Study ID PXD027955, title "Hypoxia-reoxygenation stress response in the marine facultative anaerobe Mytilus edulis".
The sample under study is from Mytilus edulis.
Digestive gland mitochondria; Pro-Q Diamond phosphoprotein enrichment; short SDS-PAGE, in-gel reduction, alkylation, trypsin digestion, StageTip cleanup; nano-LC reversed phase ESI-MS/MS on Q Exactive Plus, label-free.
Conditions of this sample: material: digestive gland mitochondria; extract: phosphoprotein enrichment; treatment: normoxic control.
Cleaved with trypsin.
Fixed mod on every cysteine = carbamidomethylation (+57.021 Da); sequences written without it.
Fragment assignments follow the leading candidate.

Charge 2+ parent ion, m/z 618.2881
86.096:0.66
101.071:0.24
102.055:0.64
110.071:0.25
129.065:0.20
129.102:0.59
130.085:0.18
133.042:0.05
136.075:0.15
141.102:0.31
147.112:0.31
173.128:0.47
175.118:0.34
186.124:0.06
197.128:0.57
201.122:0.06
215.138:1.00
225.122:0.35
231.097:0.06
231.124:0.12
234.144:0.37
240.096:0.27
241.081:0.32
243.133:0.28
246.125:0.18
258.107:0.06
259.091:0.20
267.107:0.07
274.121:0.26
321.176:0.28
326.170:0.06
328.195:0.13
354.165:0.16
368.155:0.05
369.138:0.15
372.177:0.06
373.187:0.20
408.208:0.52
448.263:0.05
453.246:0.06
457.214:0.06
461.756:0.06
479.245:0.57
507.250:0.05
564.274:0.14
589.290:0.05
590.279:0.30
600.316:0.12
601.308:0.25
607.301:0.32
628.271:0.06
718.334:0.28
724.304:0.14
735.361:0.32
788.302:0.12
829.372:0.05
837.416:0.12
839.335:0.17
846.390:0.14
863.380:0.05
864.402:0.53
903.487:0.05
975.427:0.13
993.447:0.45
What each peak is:
- 86.10: imm L/I
- 101.07: imm Q
- 102.06: a1
- 129.10: y1-H2O
- 130.09: y1-NH3
- 147.11: y1
- 215.14: a2
- 225.12: b2-H2O
- 231.10: int. EE-CO
- 231.12: y5-H2O^2
- 234.14: y2
- 240.10: int. EQ-H2O
- 241.08: int. EE-H2O
- 243.13: b2
- 258.11: int. EQ
- 259.09: int. EE
- 321.18: y3
- 354.17: b3-H2O
- 372.18: b3
- 408.21: y4
- 479.25: y5
- 589.29: y6-H2O
- 590.28: y6-NH3
- 607.30: y6
- 718.33: y7-NH3
- 735.36: y7
- 846.39: y8-H2O
- 864.40: y8
- 975.43: y9-H2O
- 993.45: y9
Putative IDs:
- ELEEQQASSSK: 99%
Modified residues: none
Calculated monoisotopic mass: 1234.5677 Da
Precursor error: -4.9 ppm
Bonds covered: 9 of 10
Protein match: EGF-like domain-containing protein (MEDL_4145, A0A8S3Q3K2)
Residues: 416-426
Species: Mytilus edulis
Observed mass: 1234.562 Da